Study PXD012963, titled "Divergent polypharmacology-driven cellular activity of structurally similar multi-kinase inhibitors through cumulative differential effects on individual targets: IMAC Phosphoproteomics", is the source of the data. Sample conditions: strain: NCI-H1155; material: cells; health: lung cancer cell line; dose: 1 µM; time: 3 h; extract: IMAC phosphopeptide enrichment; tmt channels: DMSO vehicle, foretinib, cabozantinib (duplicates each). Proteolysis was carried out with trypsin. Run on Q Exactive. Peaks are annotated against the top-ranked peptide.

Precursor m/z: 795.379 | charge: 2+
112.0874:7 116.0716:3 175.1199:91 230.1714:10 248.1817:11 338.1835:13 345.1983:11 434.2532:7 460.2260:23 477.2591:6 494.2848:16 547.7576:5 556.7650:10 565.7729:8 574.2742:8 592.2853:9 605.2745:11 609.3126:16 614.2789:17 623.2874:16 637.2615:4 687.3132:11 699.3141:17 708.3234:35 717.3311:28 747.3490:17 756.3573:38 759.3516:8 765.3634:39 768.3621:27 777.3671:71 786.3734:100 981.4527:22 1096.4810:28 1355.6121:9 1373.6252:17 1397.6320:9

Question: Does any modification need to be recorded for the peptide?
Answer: Yes. To report: a TMT 6/10/11-plex tag on the N-terminus.

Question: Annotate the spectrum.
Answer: y1 +R 175.1199, y3 +YR 494.2848, y4 +D 609.3126, y8++ 565.7729, b1 +[TMT6plex]-D 345.1983, b2 +D 460.2260, b3 +Y 623.2874, b6 +SRD 981.4527, b7 +D 1096.4810, b9++ +YR 708.3234, y3-NH3 477.2591, y4-NH3 592.2853, y8-H2O++ 556.7650, y9-H2O++ 614.2789, b3-H2O 605.2745, b9-H2O 1397.6320, b9-H2O++ 699.3141, precursor-H2O++ 786.3734, immonium R-NH3 112.0874, whole tag 230.1714

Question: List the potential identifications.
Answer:
1) [TMT6plex]-DDYSRDDYRR (confidence 99%)

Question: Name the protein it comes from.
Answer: Eukaryotic translation initiation factor 4B (EIF4B, P23588), residues 314 to 323.

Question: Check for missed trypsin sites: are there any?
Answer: Yes, 2: after R5 and R9.